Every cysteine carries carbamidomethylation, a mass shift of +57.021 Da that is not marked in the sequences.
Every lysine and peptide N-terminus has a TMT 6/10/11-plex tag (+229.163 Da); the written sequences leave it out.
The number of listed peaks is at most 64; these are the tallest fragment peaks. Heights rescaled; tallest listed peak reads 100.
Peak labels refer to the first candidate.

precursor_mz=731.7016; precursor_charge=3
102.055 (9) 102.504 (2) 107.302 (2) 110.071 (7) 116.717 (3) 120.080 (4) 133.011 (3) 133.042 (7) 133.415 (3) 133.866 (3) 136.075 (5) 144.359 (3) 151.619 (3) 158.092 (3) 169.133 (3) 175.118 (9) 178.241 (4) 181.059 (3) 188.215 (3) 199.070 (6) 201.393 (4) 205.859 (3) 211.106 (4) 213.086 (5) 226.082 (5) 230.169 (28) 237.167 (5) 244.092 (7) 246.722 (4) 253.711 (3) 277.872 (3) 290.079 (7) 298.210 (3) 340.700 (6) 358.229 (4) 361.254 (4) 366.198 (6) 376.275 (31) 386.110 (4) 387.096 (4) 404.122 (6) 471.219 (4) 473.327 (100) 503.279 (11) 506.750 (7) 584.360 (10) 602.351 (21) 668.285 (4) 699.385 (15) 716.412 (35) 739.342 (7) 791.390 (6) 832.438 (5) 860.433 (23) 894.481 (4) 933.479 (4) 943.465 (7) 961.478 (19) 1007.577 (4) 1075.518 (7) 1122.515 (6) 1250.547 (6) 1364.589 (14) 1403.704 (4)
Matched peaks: 376.275: y1 | 473.327: y2 | 237.167: y2^2 | 716.412: y4 | 503.279: b2 | 602.351: b3 | 860.433: b5 | 961.478: b6 | 1250.547: b8 | 1364.589: b9 | 584.360: y3-H2O | 699.385: y4-NH3 | 943.465: b6-H2O | 832.438: a5 | 933.479: a6 | 226.082: internal EN-H2O | 244.092: internal EN | 290.079: internal CE | 386.110: internal CEN-H2O | 404.122: internal CEN | 471.219: internal ENIN | 102.055: immonium E | 133.042: immonium C(cam) | 230.169: tag ion
First choice: SWVEETCENINEPK
Confidence in the match: high
Modifications: only the fixed ones; Chemical formula: C89[13C]8H151N21[15N]2O32S; Calculated mass: 2192.0825 Da; Error: +0.2 ppm; Share of listed intensity explained: 69%; Bond coverage: 9 of 13; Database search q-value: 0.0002; Protein's organism: Felis catus; Measured neutral mass: 2192.083 Da

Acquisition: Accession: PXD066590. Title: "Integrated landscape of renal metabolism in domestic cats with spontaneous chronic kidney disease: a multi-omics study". This one is from Felis catus. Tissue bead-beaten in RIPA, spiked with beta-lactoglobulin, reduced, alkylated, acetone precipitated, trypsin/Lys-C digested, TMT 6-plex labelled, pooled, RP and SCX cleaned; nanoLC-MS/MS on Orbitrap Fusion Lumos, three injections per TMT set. Conditions of this sample: material: kidney cortex. Digestion protease: trypsin. The instrument in this experiment was Orbitrap Fusion Lumos.